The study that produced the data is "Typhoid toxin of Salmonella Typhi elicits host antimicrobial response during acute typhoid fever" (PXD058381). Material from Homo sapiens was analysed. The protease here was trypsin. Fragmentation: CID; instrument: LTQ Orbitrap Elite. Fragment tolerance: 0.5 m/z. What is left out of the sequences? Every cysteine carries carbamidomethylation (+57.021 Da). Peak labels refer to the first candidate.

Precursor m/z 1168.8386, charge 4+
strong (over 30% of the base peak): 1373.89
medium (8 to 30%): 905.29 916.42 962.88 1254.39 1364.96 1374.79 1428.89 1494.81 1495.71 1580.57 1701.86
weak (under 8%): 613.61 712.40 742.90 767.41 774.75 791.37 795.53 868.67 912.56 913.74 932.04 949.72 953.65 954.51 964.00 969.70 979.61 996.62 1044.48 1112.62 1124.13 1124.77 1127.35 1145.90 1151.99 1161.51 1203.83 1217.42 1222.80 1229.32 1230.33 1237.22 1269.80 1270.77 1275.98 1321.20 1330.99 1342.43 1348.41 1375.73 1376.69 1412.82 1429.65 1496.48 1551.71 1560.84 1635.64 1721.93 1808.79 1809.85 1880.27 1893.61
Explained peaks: -
Possible sequences: no confident match